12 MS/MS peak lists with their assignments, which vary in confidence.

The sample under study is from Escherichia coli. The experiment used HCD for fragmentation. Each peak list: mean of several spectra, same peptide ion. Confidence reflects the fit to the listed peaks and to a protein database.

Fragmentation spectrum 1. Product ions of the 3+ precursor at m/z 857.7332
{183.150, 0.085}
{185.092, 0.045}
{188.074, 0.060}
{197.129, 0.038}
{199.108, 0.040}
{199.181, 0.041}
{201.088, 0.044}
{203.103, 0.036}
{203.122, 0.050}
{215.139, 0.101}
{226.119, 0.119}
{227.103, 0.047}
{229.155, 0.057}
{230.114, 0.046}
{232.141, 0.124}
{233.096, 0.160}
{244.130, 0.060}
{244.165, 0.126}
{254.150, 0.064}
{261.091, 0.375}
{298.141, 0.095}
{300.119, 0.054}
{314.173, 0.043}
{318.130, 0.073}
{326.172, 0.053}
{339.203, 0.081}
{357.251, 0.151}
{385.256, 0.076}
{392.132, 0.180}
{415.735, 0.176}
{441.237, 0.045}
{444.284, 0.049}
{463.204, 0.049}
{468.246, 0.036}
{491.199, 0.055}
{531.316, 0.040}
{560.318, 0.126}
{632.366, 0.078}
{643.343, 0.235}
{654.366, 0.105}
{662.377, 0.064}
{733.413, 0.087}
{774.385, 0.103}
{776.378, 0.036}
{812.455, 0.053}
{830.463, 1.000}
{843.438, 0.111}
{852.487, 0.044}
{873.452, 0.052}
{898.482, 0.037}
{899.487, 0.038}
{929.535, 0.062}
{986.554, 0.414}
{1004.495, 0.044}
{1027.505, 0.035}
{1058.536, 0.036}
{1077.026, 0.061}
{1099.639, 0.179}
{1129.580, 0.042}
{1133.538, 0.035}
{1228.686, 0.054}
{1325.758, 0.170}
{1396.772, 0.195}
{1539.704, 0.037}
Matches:
1. MEMVYC[Glutathione]LPAELGVPTTSSPLK: near certain, 99%
Formula: C110H179N25O37S4
Organism: Escherichia coli
Order not shown by the fragments: M1-E2, Y5-L7, P8-A9, P19-K21
Fragment annotation:
357.251 y3
444.284 y4
531.316 y5
632.366 y6
733.413 y7
830.463 y8
415.735 y8 2+
929.535 y9
986.554 y10
1099.639 y11
1228.686 y12
1396.772 y14
261.091 b2
392.132 b3
491.199 b4
812.455 y8-H2O
233.096 a2
463.204 a4
185.092 int SP
197.129 int VP
199.108 int PT
201.088 int AE
203.103 int TT
254.150 int GVP
298.141 int PAE
314.173 int AEL
468.246 int PAELG

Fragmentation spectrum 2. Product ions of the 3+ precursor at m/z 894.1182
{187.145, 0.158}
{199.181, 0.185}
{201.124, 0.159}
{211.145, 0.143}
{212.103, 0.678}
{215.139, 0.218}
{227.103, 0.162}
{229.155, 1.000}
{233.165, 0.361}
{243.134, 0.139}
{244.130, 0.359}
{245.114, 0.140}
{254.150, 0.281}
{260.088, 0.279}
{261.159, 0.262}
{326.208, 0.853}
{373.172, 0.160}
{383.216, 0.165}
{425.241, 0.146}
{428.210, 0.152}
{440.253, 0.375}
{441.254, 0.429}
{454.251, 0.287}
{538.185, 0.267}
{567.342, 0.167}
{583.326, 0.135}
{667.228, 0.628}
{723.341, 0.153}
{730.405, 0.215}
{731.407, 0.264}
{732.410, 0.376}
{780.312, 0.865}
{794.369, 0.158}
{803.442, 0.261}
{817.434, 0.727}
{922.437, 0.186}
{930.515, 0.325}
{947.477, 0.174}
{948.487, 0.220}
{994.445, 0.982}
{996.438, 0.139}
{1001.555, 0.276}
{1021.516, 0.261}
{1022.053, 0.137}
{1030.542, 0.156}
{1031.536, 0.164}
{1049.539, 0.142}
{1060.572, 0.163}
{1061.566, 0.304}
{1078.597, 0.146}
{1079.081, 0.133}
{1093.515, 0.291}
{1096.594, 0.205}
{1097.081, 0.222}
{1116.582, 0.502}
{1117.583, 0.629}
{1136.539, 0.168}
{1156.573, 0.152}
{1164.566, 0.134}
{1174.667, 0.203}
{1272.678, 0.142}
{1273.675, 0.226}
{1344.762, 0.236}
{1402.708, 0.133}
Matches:
1. [Methylthio]-PLLHEVATGSLDEGVDALSYLAHAR: very likely, 90%
Formula: C117H186N32O38S
Organism: Escherichia coli
Order not shown by the fragments: P1-E13, G14-V15, H23-R25
Fragment annotation:
383.216 y3
454.251 y4
567.342 y5
730.405 y6
817.434 y7
930.515 y8
1001.555 y9
1116.582 y10
1272.678 y12
1117.583 y10 isotope

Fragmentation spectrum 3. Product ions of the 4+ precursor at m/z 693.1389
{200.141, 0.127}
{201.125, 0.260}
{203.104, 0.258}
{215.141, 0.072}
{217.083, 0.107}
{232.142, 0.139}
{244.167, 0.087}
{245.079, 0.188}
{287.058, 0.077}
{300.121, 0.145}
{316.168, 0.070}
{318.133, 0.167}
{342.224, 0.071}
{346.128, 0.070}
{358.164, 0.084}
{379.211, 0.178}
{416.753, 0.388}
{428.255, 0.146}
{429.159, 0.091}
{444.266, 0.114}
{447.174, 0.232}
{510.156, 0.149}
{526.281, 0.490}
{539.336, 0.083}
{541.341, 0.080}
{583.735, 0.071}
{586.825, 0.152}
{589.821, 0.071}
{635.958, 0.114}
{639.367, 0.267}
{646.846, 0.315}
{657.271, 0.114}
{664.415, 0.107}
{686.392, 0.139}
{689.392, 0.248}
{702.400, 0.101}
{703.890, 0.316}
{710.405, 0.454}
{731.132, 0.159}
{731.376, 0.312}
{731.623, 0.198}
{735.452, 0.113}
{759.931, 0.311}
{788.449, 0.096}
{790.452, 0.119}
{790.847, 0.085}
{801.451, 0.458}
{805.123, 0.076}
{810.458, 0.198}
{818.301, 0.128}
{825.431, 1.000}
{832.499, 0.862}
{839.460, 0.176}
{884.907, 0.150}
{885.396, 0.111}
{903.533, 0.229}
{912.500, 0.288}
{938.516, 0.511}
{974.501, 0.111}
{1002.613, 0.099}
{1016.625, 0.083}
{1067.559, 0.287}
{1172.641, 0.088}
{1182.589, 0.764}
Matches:
1. AIVFDRHPEIGGLLTF[Deamidated]GIPAFKLEK: very likely, 90%
Formula: C132H205N31O34
Order not shown by the fragments: A1-R6, P8-I10, G17-I18, F21-K25
Fragment annotation:
664.415 y5
735.452 y6
832.499 y7
416.753 y7 2+
1002.613 y9
702.400 b6
839.460 b7
589.821 b10 2+
646.846 b12 2+
759.931 b14 2+
810.458 b15 2+
801.451 b15-H2O 2+
316.168 int PAF
444.266 int PAFK
686.392 int PAFKLE

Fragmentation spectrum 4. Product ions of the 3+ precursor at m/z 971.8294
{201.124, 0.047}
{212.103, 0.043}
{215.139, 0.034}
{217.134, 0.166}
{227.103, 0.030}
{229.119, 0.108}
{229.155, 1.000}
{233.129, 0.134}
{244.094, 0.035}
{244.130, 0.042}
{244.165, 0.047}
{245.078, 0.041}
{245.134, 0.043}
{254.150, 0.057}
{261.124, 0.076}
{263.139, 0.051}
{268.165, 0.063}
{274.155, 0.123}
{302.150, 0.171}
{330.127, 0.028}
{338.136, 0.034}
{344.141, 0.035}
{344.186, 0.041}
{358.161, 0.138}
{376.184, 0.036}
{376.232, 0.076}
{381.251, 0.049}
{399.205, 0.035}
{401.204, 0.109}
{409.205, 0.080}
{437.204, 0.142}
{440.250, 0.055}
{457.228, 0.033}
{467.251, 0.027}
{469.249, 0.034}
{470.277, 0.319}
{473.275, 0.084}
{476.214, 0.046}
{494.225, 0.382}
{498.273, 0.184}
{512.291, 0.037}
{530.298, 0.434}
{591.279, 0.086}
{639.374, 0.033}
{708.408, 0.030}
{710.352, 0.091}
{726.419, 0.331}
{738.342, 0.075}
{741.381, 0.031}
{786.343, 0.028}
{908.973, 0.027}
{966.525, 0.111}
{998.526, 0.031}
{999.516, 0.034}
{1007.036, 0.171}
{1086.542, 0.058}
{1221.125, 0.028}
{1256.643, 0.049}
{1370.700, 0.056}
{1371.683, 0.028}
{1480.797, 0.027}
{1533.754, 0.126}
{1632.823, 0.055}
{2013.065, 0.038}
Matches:
1. LDEVAEEVP[Oxidation]VALVYNGISHVVMMASPK: very likely, 90%
Formula: C129H209N31O41S2
Organism: Escherichia coli
Order not shown by the fragments: L1-D2, A5-E7, V8-V10, A11-L12, G16-I17, H19-S25, P26-K27
Fragment annotation:
244.165 y2
999.516 y9
1086.542 y10
1256.643 y12
1370.700 y13
1533.754 y14
1632.823 y15
908.973 y17 2+
229.119 b2
358.161 b3
457.228 b4
786.343 b7
201.124 a2
1371.683 y13 isotope

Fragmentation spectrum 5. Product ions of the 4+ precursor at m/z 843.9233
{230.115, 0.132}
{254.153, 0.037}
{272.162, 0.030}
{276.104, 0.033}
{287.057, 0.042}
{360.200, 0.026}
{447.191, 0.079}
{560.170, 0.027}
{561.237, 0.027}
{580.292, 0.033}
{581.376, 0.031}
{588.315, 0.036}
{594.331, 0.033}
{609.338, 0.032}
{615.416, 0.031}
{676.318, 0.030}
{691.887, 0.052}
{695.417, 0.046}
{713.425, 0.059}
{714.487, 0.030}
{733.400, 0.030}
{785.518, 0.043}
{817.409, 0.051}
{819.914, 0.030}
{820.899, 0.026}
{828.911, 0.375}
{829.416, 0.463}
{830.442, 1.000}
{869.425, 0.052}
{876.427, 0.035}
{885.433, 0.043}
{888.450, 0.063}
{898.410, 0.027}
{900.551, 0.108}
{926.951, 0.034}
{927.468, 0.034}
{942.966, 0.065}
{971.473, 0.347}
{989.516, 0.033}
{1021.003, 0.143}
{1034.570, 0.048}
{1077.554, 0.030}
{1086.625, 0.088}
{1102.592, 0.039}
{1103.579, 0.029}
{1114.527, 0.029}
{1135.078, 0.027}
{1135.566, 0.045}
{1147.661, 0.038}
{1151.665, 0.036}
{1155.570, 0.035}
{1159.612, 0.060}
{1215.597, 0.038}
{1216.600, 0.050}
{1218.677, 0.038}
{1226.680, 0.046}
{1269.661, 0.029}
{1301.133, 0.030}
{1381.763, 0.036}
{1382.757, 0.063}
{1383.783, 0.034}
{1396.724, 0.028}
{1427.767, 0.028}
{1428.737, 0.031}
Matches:
1. SIVLLHPC[Carbamidomethyl]CHNPTGADLTNDQWDAVIEILK: toss-up, 60%
Fragment annotation:
615.416 y5
714.487 y6
785.518 y7
900.551 y8
1086.625 y9

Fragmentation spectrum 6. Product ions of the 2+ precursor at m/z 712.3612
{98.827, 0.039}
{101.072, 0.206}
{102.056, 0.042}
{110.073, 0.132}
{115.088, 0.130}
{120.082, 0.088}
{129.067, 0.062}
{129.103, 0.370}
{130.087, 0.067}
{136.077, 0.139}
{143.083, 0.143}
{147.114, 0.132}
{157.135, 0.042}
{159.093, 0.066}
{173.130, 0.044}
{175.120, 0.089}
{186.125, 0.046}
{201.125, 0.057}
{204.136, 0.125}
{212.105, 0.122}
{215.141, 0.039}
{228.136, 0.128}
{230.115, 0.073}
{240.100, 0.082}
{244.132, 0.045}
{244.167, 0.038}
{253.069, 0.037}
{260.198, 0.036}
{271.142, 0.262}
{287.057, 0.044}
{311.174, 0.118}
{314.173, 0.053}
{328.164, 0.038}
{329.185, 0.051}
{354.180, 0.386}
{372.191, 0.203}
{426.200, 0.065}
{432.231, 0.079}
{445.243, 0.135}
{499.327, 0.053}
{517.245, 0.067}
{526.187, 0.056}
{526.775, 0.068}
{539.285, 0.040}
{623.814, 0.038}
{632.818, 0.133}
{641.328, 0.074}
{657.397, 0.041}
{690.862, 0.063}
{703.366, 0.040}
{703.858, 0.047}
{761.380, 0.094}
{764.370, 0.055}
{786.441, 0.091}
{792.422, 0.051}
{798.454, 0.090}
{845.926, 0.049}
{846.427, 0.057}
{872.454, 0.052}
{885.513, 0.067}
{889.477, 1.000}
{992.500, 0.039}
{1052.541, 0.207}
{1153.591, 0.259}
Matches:
1. [Carbamyl]-VQTYPGRFPMGK: near certain, 99%
Formula: C64H98N18O17S
Organism: Escherichia coli
Order not shown by the fragments: G6-F8, P9-M10
Fragment annotation:
147.114 y1
204.136 y2
432.231 y4
792.422 y7
889.477 y8
445.243 y8 2+
1052.541 y9
526.775 y9 2+
1153.591 y10
641.328 y11 2+
143.083 b1
271.142 b2
372.191 b3
992.500 b8
129.103 y1-H2O
130.087 y1-NH3
186.125 y2-H2O
872.454 y8-NH3
632.818 y11-NH3 2+
354.180 b3-H2O
517.245 b4-H2O
115.088 a1
703.366 parent-H2O 2+
703.858 parent-NH3 2+
212.105 int QT-H2O
230.115 int QT
101.072 Q immonium
120.082 F immonium
136.077 Y immonium

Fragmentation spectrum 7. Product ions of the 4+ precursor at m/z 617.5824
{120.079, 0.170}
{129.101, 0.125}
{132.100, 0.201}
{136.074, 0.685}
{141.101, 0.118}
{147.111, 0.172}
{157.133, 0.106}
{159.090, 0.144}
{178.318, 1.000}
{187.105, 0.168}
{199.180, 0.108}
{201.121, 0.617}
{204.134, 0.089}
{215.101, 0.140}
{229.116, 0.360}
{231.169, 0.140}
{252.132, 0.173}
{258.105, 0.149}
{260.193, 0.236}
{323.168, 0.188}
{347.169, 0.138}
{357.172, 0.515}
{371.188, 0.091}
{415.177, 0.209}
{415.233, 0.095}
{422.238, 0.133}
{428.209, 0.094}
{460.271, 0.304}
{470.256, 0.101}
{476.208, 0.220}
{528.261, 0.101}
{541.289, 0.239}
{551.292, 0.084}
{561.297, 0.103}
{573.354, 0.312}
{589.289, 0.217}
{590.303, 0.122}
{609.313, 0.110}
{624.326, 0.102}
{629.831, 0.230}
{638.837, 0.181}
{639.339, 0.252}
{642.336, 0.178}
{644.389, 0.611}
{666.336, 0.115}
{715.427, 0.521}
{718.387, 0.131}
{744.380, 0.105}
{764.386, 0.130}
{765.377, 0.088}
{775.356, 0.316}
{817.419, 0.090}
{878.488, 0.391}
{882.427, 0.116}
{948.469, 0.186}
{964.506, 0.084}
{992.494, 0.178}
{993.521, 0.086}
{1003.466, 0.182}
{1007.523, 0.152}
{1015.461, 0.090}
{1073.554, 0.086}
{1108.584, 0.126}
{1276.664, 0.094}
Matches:
1. DIQLATPPQVGAPATEYAALAELK: near certain, 99%
Formula: C111H179N27O36
Organism: Escherichia coli
Order not shown by the fragments: D1-I2, P7-Q9, V10-A12, A21-E22
Fragment annotation:
147.111 y1
260.193 y2
460.271 y4
573.354 y5
644.389 y6
715.427 y7
878.488 y8
1007.523 y9
1108.584 y10
590.303 y11 2+
1276.664 y12
638.837 y12 2+
229.116 b2
357.172 b3
470.256 b4
541.289 b5
642.336 b6
964.506 b9
129.101 y1-H2O
629.831 y12-H2O 2+
624.326 b6-H2O
201.121 a2
323.168 int PPQ
422.238 int PPQV
136.074 Y immonium
639.339 y12 2+ isotope

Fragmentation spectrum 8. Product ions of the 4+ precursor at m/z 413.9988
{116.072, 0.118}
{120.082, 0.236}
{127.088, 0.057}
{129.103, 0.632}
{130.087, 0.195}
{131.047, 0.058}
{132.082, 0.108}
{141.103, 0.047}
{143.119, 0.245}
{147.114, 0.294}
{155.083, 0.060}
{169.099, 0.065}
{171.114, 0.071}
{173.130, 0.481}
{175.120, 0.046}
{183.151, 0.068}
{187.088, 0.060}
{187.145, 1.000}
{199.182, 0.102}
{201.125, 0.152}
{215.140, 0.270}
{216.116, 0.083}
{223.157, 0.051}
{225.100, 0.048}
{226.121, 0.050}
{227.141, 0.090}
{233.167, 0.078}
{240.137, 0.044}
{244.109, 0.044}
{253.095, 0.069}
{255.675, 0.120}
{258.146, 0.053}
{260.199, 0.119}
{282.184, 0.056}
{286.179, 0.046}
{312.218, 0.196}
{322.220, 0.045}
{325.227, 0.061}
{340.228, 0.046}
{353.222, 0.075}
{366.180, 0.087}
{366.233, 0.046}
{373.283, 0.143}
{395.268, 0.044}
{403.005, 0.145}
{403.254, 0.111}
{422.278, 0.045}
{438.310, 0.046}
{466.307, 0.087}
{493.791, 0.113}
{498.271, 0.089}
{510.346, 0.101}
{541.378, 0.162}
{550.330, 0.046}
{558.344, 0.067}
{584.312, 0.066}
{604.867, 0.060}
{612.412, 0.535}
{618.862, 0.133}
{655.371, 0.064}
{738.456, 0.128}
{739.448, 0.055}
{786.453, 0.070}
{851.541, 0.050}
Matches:
1. SLKK[Carboxy]GPFIDLHLLK: near certain, 99%
Formula: C78H129N19O20
Organism: Escherichia coli
Order not shown by the fragments: S1-L2, K3-F7
Fragment annotation:
147.114 y1
260.199 y2
373.283 y3
187.145 y3 2+
510.346 y4
255.675 y4 2+
312.218 y5 2+
738.456 y6
851.541 y7
201.125 b2
129.103 y1-H2O
130.087 y1-NH3
173.130 a2
127.088 int GP-CO
155.083 int GP
366.180 int DLH
120.082 F immonium
739.448 y6 isotope

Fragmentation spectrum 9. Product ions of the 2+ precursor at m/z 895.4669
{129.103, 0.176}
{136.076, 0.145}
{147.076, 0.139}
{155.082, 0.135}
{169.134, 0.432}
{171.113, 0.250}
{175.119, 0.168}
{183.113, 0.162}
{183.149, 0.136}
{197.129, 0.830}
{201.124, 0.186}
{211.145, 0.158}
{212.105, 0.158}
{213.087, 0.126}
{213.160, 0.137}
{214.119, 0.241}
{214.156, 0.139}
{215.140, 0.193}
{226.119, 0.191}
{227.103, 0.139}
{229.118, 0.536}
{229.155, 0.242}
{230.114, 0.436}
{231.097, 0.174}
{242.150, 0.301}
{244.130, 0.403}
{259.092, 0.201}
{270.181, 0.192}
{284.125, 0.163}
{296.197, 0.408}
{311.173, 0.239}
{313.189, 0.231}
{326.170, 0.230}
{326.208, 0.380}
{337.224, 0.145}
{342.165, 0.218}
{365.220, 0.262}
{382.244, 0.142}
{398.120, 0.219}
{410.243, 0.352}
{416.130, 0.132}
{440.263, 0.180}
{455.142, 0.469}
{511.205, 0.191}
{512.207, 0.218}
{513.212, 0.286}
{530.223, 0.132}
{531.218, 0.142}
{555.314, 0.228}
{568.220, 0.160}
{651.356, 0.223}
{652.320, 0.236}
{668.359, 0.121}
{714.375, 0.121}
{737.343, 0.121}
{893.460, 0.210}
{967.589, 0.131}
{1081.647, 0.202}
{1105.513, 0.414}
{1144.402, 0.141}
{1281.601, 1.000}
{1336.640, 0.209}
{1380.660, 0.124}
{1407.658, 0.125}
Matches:
1. AVVLATNNNPMIFTER: very likely, 90%
Formula: C78H128N22O24S
Order not shown by the fragments: A1-V2, T6-N9, P10-E15
Fragment annotation:
175.119 y1
893.460 y7
1336.640 y11
1407.658 y12
171.113 b2
270.181 b3

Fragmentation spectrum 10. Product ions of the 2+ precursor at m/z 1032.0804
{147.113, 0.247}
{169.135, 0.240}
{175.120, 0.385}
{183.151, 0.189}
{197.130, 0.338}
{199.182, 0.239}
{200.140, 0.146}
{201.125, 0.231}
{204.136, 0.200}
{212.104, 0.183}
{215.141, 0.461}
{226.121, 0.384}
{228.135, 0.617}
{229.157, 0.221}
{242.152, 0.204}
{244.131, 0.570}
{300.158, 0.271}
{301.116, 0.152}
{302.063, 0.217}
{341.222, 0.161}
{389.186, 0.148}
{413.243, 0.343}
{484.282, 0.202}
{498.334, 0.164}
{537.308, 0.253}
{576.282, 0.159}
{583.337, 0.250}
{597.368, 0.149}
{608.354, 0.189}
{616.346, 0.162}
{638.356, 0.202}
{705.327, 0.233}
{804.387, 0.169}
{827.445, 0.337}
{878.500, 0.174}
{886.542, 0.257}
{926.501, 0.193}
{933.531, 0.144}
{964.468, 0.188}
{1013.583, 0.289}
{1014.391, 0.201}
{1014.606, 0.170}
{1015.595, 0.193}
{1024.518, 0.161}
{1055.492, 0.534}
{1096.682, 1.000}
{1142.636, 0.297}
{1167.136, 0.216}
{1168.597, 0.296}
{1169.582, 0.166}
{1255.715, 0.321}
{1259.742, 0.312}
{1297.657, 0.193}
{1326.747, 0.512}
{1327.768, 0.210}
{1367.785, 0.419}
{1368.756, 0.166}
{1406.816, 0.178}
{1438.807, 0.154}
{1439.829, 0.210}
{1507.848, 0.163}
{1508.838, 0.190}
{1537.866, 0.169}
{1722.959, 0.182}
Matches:
1. LNISQTFYPIGAASGILLGK: very likely, 90%
Formula: C96H155N23O27
Order not shown by the fragments: L1-N2, S4-Q5, P9-I10, G11-L18
Fragment annotation:
147.113 y1
204.136 y2
886.542 y10
1096.682 y12
1259.742 y13
1406.816 y14
1507.848 y15
1722.959 y17
228.135 b2
341.222 b3
200.140 a2
242.152 int IGA
1508.838 y15 isotope

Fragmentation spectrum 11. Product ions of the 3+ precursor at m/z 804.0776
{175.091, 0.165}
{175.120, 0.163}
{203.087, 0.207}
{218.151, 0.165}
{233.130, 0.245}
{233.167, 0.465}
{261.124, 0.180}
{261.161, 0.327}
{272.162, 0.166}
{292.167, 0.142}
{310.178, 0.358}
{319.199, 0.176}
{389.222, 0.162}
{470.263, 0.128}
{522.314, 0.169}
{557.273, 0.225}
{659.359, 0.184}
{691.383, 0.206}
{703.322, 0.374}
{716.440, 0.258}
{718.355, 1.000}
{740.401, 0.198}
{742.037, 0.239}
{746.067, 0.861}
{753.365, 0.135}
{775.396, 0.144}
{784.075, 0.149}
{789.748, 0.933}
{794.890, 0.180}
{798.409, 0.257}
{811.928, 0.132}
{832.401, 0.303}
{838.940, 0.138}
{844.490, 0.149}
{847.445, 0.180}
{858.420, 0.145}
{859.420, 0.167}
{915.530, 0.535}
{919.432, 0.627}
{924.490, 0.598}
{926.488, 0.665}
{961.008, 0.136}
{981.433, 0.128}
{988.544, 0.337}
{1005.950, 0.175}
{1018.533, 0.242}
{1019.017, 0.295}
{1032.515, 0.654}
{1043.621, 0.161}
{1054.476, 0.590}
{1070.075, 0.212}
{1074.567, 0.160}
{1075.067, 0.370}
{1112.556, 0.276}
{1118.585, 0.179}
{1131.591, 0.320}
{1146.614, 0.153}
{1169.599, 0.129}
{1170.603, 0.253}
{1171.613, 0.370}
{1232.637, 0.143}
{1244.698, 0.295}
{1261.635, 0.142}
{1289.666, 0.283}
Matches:
1. [Carbamyl]-MPYKGDNINGAYKAQGVQLTAK: likely, 80%
2. MPYK[Carbamyl]GDNINGAYKAQGVQLTAK: long shot, 5%
Too few site-determining ions to place the modification firmly.
Fragment annotation for the leading candidate:
218.151 y2
319.199 y3
716.440 y7
844.490 y8
915.530 y9
1043.621 y10
522.314 y10 2+
924.490 y18 2+
988.544 y19 2+
1070.075 y20 2+
1118.585 y21 2+
746.067 y21 3+
272.162 y5-NH3 2+
659.359 y13-NH3 2+
798.409 parent-NH3 3+
389.222 int PYK

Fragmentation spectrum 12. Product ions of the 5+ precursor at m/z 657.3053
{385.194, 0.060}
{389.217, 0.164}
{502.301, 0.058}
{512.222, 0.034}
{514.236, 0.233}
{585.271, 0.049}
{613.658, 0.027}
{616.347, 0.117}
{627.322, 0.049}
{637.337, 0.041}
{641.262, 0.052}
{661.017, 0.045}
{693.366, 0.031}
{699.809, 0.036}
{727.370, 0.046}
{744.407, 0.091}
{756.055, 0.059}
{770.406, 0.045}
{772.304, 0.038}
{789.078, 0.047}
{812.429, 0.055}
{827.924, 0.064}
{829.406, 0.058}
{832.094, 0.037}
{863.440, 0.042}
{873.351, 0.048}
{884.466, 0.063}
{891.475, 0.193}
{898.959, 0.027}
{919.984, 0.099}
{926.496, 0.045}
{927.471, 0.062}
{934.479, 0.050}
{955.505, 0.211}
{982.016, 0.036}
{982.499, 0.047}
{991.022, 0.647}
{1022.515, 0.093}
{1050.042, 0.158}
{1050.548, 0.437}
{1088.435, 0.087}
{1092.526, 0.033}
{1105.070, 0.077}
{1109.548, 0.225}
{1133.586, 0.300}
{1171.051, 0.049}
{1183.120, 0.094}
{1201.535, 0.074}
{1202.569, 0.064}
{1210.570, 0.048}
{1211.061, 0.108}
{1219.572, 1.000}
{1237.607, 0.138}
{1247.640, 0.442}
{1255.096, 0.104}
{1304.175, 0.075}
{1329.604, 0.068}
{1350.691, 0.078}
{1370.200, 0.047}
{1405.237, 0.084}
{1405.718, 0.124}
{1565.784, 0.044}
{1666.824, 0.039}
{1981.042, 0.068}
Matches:
1. PMGVEIM[Oxidation]APPGMEEMTSQLQSMFQNLGGQK: toss-up, 60%
2. PMGVEIMAPPGM[Oxidation]EEMTSQLQSMFQNLGGQK: long shot, 20%
3. PMGVEIMAPPGMEEM[Oxidation]TSQLQSMFQNLGGQK: long shot, 15%
Too few site-determining ions to place the modification firmly.
Organism: Escherichia coli
Fragment annotation for the leading candidate:
389.217 y4
502.301 y5
616.347 y6
744.407 y7
891.475 y8
1022.515 y9
1109.548 y10
1237.607 y11
1350.691 y12
1565.784 y14
1666.824 y15
1171.051 y21 2+
1219.572 y22 2+
1255.096 y23 2+
385.194 b4
514.236 b5
627.322 b6
727.370 y7-NH3
1092.526 y10-NH3
1210.570 y22-H2O 2+
1211.061 y22-NH3 2+
512.222 int PPGME
641.262 int PPGMEE